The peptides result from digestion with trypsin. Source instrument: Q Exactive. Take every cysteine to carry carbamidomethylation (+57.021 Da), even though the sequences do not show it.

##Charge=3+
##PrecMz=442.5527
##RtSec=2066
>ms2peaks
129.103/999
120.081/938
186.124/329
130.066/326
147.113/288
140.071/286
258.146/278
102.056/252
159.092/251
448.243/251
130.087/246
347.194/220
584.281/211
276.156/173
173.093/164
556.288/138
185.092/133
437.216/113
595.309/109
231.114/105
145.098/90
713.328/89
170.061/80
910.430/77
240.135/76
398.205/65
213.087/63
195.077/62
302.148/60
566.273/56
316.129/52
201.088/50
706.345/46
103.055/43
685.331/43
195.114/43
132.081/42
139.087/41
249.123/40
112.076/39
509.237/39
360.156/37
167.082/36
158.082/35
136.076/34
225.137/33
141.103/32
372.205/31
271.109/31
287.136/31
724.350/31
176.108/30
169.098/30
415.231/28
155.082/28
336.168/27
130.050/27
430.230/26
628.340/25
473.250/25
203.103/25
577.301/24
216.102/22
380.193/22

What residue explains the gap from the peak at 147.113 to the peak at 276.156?
The gap comes to 129.043. The residue that fits is glutamate (E), residue mass 129.043.

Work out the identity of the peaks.
y(1)-18	129.103
Imm-F	120.081
GK internal	186.124
y(2)-17^2+	130.066
y(1)	147.113
y(2)-18	258.146
a(1)	102.056
Imm-W	159.092
y(4)	448.243
y(1)-17	130.087
y(3)	347.194
b(5)-18	584.281
y(2)	276.156
TA internal	173.093
y(5)	595.309
FT-18 internal	231.114
TA-28 internal	145.098
b(6)-18	713.328
y(7)	910.430
b(4)-18	398.205
b(2)-18	213.087
WE internal	316.129
AE internal	201.088
y(6)-18	706.345
FT internal	249.123
GKW internal	372.205
y(6)	724.350
TA-18 internal	155.082
y(4)-18	430.230
TGKW internal	473.250
a(2)	203.103
y(5)-18	577.301

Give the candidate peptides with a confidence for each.
ETGKWEFTAEK, 99%

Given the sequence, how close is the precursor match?
The error is +4.8 ppm relative to the theoretical m/z of 442.5506.